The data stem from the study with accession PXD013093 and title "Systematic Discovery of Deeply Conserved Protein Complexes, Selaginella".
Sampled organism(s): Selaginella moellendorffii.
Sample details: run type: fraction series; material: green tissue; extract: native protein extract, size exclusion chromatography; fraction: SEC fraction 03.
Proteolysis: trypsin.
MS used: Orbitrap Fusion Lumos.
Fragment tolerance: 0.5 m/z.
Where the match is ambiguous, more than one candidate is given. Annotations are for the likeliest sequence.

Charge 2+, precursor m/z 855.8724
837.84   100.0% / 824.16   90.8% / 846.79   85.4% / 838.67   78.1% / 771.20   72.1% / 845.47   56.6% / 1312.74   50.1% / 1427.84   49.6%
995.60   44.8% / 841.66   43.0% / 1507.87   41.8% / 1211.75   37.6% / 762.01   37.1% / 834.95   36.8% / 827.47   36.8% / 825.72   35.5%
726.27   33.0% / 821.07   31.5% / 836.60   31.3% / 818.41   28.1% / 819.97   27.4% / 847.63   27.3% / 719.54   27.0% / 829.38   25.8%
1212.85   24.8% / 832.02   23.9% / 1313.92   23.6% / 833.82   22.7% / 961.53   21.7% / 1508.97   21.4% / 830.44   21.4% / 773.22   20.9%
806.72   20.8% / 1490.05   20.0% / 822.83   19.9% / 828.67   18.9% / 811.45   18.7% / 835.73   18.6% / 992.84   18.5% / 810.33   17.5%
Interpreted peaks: y7 at 719.54, y9 +M(ox)E at 995.60, y11 +SE at 1211.75, y12 +T at 1312.74, y13 +D at 1427.84, y14^2 +L at 771.20, y15^2 +A at 806.72, b14 at 1507.87, precursor-18^2 at 846.79, y11 M+1 at 1212.85, y12 M+1 at 1313.92, b14 M+1 at 1508.97
Peptide matches: {"VALDTSEM(ox)EDDDGIGK": 0.99}
Theoretical neutral mass: 1709.7302 Da
Matched intensity: 34%
Cleavages seen: 8 of 15
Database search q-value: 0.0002